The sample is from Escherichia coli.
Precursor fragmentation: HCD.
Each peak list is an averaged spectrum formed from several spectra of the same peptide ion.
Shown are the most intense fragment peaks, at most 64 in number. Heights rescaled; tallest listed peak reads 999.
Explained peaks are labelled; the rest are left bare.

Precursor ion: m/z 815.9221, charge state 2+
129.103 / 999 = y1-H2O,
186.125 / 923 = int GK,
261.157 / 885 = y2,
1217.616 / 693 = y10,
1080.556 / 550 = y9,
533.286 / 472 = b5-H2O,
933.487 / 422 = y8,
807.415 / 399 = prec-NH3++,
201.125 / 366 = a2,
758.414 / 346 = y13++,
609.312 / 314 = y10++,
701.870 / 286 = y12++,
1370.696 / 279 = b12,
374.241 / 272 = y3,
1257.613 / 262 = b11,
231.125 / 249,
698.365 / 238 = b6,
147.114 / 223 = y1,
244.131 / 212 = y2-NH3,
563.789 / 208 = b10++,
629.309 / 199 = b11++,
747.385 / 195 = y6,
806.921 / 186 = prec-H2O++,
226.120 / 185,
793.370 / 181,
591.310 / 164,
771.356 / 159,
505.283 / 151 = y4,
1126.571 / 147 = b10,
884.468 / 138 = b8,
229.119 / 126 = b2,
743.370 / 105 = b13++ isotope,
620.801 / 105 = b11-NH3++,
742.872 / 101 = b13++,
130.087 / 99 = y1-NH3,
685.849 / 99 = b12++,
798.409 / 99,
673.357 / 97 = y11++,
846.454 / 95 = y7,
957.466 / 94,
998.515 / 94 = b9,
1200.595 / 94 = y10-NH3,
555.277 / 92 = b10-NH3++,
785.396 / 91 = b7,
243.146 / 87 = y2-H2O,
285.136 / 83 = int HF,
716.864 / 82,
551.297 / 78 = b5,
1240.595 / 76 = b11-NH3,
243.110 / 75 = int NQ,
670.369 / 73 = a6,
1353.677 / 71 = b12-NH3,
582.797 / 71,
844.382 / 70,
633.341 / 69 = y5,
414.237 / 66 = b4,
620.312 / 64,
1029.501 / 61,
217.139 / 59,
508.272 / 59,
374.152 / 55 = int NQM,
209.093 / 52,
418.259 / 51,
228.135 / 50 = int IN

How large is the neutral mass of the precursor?
In daltons, 1629.830, from (m/z − 1.00728) × 2.

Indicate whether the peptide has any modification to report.
Modifications to report: none.

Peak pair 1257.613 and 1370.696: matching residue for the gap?
The two peaks differ by 113.083; this matches leucine or isoleucine (L/I), residue mass 113.084.

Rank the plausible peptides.
DIGKHFSVNQMINK (0.99)

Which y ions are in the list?
y1, y2, y3, y4, y5, y6, y7, y8, y9, y10, y11, y12 and y13.